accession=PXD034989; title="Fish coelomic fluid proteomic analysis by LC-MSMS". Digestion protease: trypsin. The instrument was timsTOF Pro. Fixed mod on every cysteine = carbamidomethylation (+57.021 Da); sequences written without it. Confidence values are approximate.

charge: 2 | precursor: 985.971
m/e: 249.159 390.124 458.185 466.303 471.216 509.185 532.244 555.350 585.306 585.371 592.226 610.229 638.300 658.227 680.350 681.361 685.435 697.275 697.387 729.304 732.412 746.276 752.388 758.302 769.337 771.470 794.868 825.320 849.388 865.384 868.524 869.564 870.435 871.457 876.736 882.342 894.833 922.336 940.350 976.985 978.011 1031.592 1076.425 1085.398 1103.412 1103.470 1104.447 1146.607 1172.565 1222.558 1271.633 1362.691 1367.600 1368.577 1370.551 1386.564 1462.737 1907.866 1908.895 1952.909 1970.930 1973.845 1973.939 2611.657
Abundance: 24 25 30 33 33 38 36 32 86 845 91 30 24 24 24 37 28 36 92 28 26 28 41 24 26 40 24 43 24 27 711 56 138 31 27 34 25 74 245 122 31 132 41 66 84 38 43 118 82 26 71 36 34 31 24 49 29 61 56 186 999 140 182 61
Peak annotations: [(585.37, "y5"), (771.47, "y7 +SV"), (868.52, "y8 +P"), (1031.59, "y9 +Y"), (1146.61, "y10 +D"), (681.36, "y12++ +SQ"), (1462.74, "y13 +T"), (509.19, "b4"), (610.23, "b5 +T"), (697.28, "b6 +S"), (825.32, "b7 +Q"), (940.35, "b8 +D"), (1103.41, "b9 +Y"), (1386.56, "b12 +PSV"), (592.23, "b5-H2O"), (922.34, "b8-H2O"), (1085.40, "b9-H2O"), (1368.58, "b12-H2O"), (1970.93, "parent")]
Interpretation: YTEDTSQDYPSVPTLVR
Assignment confidence: almost certain, 99%
Alternatives: none
Formula: C86H131N21O32 | Share of listed intensity explained: 62% | Cleavages seen: 8 of 16 | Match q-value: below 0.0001 | From protein: Integrin beta (ITGB4, A0A673XKD1) | Neutral mass: 1969.927 Da | Order not fixed by the main ion series: Y1-D4, S11-V12, P13-R17
Likely also present: ENINLIVSNTPQIENNR, charge 2, m/z 984.51; its peaks: b4 471.22, y4 532.24, b6 697.39, y7 870.44, y10 1172.57, y11 1271.63